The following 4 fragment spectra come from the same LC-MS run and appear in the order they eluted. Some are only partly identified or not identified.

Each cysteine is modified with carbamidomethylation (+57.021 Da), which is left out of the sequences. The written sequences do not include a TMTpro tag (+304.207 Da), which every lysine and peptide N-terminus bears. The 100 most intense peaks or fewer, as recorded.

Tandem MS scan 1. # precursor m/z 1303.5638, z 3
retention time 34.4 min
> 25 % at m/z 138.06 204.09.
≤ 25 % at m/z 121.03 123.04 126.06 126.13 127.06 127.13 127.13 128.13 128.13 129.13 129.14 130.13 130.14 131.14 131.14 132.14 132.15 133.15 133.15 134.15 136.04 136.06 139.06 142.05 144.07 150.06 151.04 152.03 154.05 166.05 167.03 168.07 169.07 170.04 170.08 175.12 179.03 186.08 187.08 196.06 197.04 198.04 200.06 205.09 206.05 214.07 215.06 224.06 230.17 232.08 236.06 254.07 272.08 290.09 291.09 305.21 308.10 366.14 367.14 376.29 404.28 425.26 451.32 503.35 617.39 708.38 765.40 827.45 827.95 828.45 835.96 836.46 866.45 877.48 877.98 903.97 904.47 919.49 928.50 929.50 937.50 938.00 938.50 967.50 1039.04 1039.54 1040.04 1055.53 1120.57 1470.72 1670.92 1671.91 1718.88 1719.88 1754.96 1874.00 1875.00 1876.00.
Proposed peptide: VVN[Glycan:HexNAc4Hex5NeuGc2]STTGPGEHLR picked at isotope +1
Estimated confidence: probable
Lower-ranked matches: -
Peak annotations: 126.13 = tag reporter; 127.13 = tag reporter; 127.13 = tag reporter; 128.13 = tag reporter; 128.13 = tag reporter; 129.13 = tag reporter; 129.14 = tag reporter; 130.13 = tag reporter; 130.14 = tag reporter; 131.14 = tag reporter; 131.14 = tag reporter; 132.14 = tag reporter; 132.15 = tag reporter; 133.15 = tag reporter; 133.15 = tag reporter; 134.15 = tag reporter; 138.06 = HexNAc fragment; 139.06 = HexNAc fragment 13C; 144.07 = HexNAc fragment; 168.07 = HexNAc-2H2O; 169.07 = HexNAc-2H2O 13C; 175.12 = y(1); 186.08 = HexNAc-H2O; 187.08 = HexNAc-H2O 13C; 204.09 = HexNAc; 205.09 = HexNAc 13C; 290.09 = NeuGc-H2O; 291.09 = NeuGc-H2O 13C; 305.21 = whole tag; 308.10 = NeuGc; 366.14 = HexHexNAc; 367.14 = HexHexNAc 13C; 376.29 = a(1); 404.28 = b(1); 425.26 = y(3); 503.35 = b(2); 708.38 = y(6); 765.40 = y(7); 835.96 = Y0^2+; 836.46 = Y0^2+ 13C; 937.50 = Y1^2+; 938.00 = Y1^2+ 13C; 938.50 = Y1^2+ 13C2; 1039.04 = Y2^2+; 1039.54 = Y2^2+ 13C; 1040.04 = Y2^2+ 13C2; 1670.92 = Y0; 1671.91 = Y0 13C; 1874.00 = Y1; 1875.00 = Y1 13C; 1876.00 = Y1 13C2

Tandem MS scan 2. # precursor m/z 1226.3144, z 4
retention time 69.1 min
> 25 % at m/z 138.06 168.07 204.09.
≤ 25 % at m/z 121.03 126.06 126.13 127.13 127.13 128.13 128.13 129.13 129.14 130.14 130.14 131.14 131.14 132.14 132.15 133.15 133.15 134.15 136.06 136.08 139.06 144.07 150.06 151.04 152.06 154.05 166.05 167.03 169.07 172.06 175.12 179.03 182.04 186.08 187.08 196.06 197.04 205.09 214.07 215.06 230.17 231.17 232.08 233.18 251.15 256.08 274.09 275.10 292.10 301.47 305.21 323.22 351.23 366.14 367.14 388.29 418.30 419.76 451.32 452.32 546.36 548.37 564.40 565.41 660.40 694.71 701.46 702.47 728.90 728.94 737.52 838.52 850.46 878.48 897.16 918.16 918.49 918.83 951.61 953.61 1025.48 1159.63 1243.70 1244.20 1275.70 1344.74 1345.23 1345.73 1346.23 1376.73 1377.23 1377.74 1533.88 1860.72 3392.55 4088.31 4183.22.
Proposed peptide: unassigned

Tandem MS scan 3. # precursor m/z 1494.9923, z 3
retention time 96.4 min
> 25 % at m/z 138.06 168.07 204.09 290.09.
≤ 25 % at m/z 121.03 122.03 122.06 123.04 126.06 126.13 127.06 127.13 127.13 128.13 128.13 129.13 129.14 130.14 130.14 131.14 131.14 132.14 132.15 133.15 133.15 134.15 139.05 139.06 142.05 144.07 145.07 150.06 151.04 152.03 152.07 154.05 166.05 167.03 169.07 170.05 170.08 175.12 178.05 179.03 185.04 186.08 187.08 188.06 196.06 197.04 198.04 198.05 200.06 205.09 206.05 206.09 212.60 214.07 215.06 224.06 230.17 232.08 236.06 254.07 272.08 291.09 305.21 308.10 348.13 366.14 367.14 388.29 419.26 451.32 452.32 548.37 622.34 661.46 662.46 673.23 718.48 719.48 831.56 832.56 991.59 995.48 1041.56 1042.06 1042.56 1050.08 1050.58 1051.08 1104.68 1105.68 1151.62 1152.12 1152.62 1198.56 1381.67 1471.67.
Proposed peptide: not identified

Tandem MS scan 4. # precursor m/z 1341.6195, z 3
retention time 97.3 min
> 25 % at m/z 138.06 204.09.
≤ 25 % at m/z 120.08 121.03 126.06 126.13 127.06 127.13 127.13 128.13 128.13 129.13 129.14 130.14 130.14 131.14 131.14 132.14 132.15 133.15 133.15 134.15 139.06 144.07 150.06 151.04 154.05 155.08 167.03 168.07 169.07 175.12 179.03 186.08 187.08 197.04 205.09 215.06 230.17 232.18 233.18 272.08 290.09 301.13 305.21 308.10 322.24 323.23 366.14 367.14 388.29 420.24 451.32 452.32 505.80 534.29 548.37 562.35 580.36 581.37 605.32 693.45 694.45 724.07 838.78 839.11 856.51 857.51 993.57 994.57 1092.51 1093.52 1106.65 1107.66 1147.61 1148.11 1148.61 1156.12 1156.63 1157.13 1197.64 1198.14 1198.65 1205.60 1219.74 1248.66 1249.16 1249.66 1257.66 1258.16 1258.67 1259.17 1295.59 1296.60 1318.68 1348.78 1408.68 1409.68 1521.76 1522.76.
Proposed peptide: DNATQEEILHYLEK carrying about 1712 Da of N-glycan of unsettled composition
Estimated confidence: probable
Lower-ranked matches: -
Peak annotations: 126.13 = tag reporter; 127.13 = tag reporter; 127.13 = tag reporter; 128.13 = tag reporter; 128.13 = tag reporter; 129.13 = tag reporter; 129.14 = tag reporter; 130.14 = tag reporter; 130.14 = tag reporter; 131.14 = tag reporter; 131.14 = tag reporter; 132.14 = tag reporter; 132.15 = tag reporter; 133.15 = tag reporter; 133.15 = tag reporter; 134.15 = tag reporter; 138.06 = HexNAc fragment; 139.06 = HexNAc fragment 13C; 144.07 = HexNAc fragment; 168.07 = HexNAc-2H2O; 169.07 = HexNAc-2H2O 13C; 186.08 = HexNAc-H2O; 187.08 = HexNAc-H2O 13C; 204.09 = HexNAc; 205.09 = HexNAc 13C; 301.13 = HY internal; 305.21 = whole tag; 366.14 = HexHexNAc; 367.14 = HexHexNAc 13C; 420.24 = b(1); 451.32 = y(1); 452.32 = y(1) 13C; 562.35 = y(2)-H2O; 580.36 = y(2); 581.37 = y(2) 13C; 605.32 = b(3); 693.45 = y(3); 694.45 = y(3) 13C; 856.51 = y(4); 857.51 = y(4) 13C; 993.57 = y(5); 994.57 = y(5) 13C; 1092.51 = b(7); 1093.52 = b(7) 13C; 1106.65 = y(6); 1107.66 = y(6) 13C; 1156.12 = Y0^2+; 1156.63 = Y0^2+ 13C; 1157.13 = Y0^2+ 13C2; 1257.66 = Y1^2+; 1258.16 = Y1^2+ 13C; 1258.67 = Y1^2+ 13C2; 1259.17 = Y1^2+ 13C3

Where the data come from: Species: Mus musculus. Cells were lysed, digested, desalted and labelled with TMT16, then pooled. The pool was separated by high-pH HPLC into 40 fractions concatenated to 20. Phosphopeptides were enriched with TiO2 and analysed on a Q Exactive HF. Recorded for this sample: run type: fraction series; material: leukemia cells from xenograft; health: CRLF2-rearranged Ph-like B-cell acute lymphoblastic leukemia; treatment: ruxolitinib in vivo; extract: TiO2 phosphopeptide enrichment; mixed channels: ruxolitinib 0, 3, 7, 28, 56 days in two xenograft models; fraction: 13. The proteins had been digested by trypsin. Which instrument and fragmentation? Q Exactive HF and HCD.